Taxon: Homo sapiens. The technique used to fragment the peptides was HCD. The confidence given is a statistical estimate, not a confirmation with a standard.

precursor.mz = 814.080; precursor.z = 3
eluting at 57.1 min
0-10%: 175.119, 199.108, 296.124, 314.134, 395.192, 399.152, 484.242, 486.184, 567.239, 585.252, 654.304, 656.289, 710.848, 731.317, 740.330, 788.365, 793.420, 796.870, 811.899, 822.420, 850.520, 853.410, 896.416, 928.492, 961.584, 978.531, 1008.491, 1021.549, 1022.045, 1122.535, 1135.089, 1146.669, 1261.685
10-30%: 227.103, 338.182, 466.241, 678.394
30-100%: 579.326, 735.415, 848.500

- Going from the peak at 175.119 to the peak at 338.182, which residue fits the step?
  Peak-to-peak difference 163.063; matches tyrosine (Y), residue mass 163.063.

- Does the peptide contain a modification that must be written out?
  Negative.

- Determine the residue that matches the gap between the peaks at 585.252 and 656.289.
  It works out to 71.037, which fits alanine (A) (residue mass 71.037).

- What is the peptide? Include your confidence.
  GDPESVASLHWDGGALLGVLQYR - 99%

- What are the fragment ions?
  175.119 y1; 199.108 int. PE-CO; 227.103 int. PE; 296.124 int. PES-H2O; 314.134 int. PES; 338.182 y2; 399.152 b4; 466.241 y3; 484.242 int. PESVA; 486.184 b5; 567.239 b6-H2O; 579.326 y4; 585.252 b6; 656.289 b7; 678.394 y5; 735.415 y6; 740.330 b15²⁺; 796.870 b16²⁺; 848.500 y7; 853.410 b17²⁺; 928.492 y17²⁺; 961.584 y8; 1021.549 y19²⁺; 1022.045 y19²⁺ isotope; 1146.669 y11; 1261.685 y12

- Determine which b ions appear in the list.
  b4, b5, b6, b7, b15, b16 and b17.

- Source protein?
  A disintegrin and metalloproteinase with thrombospondin motifs 4 (ADAMTS4, O75173), residues 134 to 156.

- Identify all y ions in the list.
  y1, y2, y3, y4, y5, y6, y7, y8, y11, y12, y17 and y19.

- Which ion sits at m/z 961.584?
  Ion: y8. m/z: 961.584. Corresponds to the last 8 residues (LLGVLQYR), charge 1+.